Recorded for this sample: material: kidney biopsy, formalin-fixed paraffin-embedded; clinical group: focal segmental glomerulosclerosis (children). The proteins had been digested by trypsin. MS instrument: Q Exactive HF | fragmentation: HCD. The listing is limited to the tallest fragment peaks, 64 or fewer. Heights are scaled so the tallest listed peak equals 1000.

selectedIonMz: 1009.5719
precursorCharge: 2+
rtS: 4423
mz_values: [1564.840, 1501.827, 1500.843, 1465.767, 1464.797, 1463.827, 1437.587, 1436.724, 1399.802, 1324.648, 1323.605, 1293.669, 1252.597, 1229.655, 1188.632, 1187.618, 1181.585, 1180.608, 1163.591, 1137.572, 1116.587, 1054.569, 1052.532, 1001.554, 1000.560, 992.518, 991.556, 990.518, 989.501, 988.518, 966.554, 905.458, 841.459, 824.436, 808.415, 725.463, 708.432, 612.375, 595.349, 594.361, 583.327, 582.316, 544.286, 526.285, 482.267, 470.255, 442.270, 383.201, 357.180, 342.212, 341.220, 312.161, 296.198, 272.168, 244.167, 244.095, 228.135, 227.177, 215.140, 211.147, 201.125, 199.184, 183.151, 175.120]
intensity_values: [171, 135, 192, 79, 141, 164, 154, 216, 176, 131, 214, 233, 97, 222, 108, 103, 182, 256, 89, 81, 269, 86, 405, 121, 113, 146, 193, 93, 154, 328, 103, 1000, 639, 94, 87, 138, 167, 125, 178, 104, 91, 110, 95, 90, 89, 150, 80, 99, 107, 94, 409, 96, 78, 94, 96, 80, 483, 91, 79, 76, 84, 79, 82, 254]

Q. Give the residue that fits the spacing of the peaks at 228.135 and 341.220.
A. Taking the difference yields 113.085, in agreement with leucine or isoleucine (L/I), residue mass 113.084.

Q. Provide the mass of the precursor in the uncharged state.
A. 2017.129 Da, where the mass equals 2 times (m/z − 1.00728).

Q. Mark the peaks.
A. 175.120 is y1 +R | 582.316 is y4 +LM[Oxidation]F | 808.415 is y6 +PE | 905.458 is y7 +P | 1052.532 is y8 +F | 1180.608 is y9 +Q | 1293.669 is y10 +L | 1564.840 is y13 +TGL | 228.135 is b2 +LN | 341.220 is b3 +L | 612.375 is b6 +LTG | 725.463 is b7 +L | 841.459 is y7-CH4SO | 1116.587 is y9-CH4SO | 594.361 is b6-H2O | 595.349 is b6-NH3 | 708.432 is b7-NH3 | 1000.560 is prec-H2O^2+ | 442.270 is int. NLLT

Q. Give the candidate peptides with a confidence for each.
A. LNLLTGLLQFPPELM[Oxidation]FR
Est. probability: 99%

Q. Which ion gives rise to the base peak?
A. Peak m/z 905.458 -> y7: the last 7 residues (PPELMFR), charge 1+.

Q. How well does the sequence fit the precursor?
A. Calc. m/z 1009.5608, error +11.0 ppm.

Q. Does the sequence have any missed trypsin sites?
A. There are none.

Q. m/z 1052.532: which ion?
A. At m/z 1052.532 the ion is y8, which denotes the last 8 residues (FPPELMFR), charge 1+.